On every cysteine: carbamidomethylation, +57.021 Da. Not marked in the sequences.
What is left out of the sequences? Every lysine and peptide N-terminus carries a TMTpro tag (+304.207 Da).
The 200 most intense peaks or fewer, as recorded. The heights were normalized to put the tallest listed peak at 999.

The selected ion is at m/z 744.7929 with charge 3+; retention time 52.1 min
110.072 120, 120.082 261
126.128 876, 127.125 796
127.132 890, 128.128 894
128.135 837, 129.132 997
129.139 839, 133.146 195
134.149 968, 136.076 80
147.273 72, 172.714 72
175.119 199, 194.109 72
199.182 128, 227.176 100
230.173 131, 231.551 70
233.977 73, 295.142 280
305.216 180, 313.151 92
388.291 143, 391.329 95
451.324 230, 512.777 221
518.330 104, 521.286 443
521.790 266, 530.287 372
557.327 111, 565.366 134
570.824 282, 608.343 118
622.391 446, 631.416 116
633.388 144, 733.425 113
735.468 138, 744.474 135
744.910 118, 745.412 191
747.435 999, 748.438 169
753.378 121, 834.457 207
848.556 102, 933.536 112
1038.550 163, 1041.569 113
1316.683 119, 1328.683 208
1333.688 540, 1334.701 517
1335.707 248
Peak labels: y1+ +K (451.324) | y2+ +N (565.366) | y3+ +G (622.391) | y4+ +I (735.468) | y5+ +L (848.556) | b3+ +NLT (633.388) | b4+ +N (747.435) | b7-H2O+ (1041.569) | int. TNP-H2O (295.142) | int. TNP (313.151) | intact tag (305.216) | reporter (126.128) | reporter (127.125) | reporter (127.132) | reporter (128.128) | reporter (128.135) | reporter (129.132) | reporter (129.139) | reporter (133.146) | reporter (134.149) | b4+ isotope (748.438)
Proposed peptides:
1) NLTNPNTVIILIGNK [99%]
Modified residues: only the fixed ones
Error: +3.1 ppm
Matched intensity: 62%
Protein: Ras-related protein Rab-14 (Rab14, Q91V41)
Residues: 111-125
Species: Mus musculus
Measured neutral mass: 2231.357 Da
Order not fixed by the main ion series: N1-T3, P5-I10

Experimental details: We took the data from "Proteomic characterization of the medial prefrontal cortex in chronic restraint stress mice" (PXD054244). Source organism: Mus musculus. Experimental condition: material: medial prefrontal cortex. Digestion: trypsin. Source instrument: Orbitrap Fusion Lumos.